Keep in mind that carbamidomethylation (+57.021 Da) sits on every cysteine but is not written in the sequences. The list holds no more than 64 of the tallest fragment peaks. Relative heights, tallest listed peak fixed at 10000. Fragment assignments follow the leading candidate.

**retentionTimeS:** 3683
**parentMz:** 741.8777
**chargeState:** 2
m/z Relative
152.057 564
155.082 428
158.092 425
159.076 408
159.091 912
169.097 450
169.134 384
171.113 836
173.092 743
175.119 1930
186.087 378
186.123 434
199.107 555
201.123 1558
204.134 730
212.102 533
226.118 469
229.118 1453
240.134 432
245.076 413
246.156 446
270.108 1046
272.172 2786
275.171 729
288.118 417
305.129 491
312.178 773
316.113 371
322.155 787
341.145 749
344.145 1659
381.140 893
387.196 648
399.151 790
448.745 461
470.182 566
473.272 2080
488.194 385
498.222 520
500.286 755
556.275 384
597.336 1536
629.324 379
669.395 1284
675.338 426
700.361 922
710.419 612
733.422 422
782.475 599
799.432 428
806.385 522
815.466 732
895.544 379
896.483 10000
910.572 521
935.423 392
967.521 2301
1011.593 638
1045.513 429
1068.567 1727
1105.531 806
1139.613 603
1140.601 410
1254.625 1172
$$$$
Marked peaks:
y1+ +R: 175.119
y2+ +P: 272.172
y4+ +VE: 500.286
y5+ +E: 629.324
y6+ +A: 700.361
y7+ +V: 799.432
y8+ +P: 896.483
y8++: 448.745
y9+ +A: 967.521
y10+ +T: 1068.567
y11+ +A: 1139.613
y12+ +D: 1254.625
b2+ +VE: 229.118
b3+ +D: 344.145
y1-NH3+: 158.092
b5-H2O+: 498.222
a2+: 201.123
internal AT-H2O: 155.082
internal AP: 169.097
internal VA: 171.113
internal AT: 173.092
internal ED: 245.076
internal DAT-H2O: 270.108
internal DAT: 288.118
internal EDA: 316.113
Peptide call: VEDATAPVAEVEPR (prob. 0.99)
PTMs: none; Error: +3.1 ppm; Intensity explained: 57%; Bonds covered: 11 of 13; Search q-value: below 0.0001; Species: Ruegeria pomeroyi; Measured neutral mass: 1481.741 Da; Residues whose order the peaks leave open: V1-E2, V11-E12
Probably mixed in: GTASGTVKLPVPTAGK, charge 2, m/z 742.43; its peaks: b2+ 159.076, y2+ 204.134, y3+ 275.171, y5+ 473.272, y7+ 669.395, y8+ 782.475, b9+ 815.466, y9+ 910.572

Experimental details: Organisms in this study: Alteromonas macleodii and Ruegeria pomeroyi DSS-3. Sample details: strain: DSS-3; material: cells; medium: glucose + acetate. Digested with trypsin. What were the spectra measured on? Orbitrap Fusion.